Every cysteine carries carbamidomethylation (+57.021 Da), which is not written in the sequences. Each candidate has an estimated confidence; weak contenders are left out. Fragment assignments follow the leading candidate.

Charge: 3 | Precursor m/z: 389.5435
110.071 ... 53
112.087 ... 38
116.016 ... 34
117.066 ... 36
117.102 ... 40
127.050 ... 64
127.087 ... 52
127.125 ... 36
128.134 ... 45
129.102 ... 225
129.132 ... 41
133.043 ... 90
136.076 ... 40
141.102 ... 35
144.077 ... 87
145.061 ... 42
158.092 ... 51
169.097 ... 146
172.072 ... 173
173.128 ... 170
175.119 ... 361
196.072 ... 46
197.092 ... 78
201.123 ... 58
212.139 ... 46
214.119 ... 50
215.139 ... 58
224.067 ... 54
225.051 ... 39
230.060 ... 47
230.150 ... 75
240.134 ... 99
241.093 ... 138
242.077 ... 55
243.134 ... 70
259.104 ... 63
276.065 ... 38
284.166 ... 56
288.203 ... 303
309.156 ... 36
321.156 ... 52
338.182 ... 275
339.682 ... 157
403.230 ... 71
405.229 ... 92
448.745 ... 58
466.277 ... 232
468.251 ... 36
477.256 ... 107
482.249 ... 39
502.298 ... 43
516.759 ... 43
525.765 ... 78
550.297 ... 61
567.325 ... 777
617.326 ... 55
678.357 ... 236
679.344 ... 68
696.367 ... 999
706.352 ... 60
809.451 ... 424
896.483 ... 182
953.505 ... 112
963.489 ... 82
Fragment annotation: y1 175.12, y2 338.18, y3 466.28, y4 567.33, y4^2+ 284.17, y5 696.37, y6 809.45, y6^2+ 405.23, y7 896.48, y7^2+ 448.75, y8 953.51, y8^2+ 477.26, b2 214.12, y1-17 158.09, y2-17 321.16, y4-17 550.30, y5-18 678.36, y5-17 679.34, y5-18^2+ 339.68, y8-18^2+ 468.25, y9-17^2+ 525.77, b2-17 197.09, int. GS-28 117.07, int. GS-18 127.05, int. NG-28 144.08, int. GS 145.06, int. NG 172.07, int. SL-28 173.13, int. SL 201.12, int. TK-18 212.14, int. LE-28 215.14, int. TK 230.15, int. NGS-18 241.09, int. LE 243.13, int. NGS 259.10, imm(R-17) 112.09, imm(Y) 136.08
Peptide matches:
1. VNGSLETKYR (confidence 99%)
PTMs: none | Elemental formula: C50H83N15O17 | Intensity explained: 75% | Backbone bonds with an ion: 8 of 9 | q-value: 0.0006 | Order not fixed by the main ion series: V1-N2

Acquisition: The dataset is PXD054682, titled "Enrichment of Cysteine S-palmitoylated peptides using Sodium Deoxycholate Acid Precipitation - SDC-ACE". Species in the dataset: Acyrthosiphon pisum and Mus musculus. Carbonate membrane enrichment, NEM blocking of free cysteines, Lys-C/trypsin digestion, TMTpro labelling, SDC acid precipitation, DTT de-palmitoylation and iodoacetamide alkylation, high-pH RP fractionation into 20 fractions; nanoLC C18, Orbitrap Exploris 480, HCD. Recorded for this sample: material: tissue membrane protein fraction (pooled TMT mix of six tissues); tmt channels: kidney, heart, brain, liver, brown adipose tissue, white adipose tissue (2 replicates each), tissue mixture; extract: SDC-ACE enriched de-palmitoylated peptides; method: TMTpro labelling, high pH RP fractionation, Orbitrap Exploris 480, HCD; fraction: high pH fraction 01. Protein cleavage by trypsin. Ion dissociation was performed by HCD.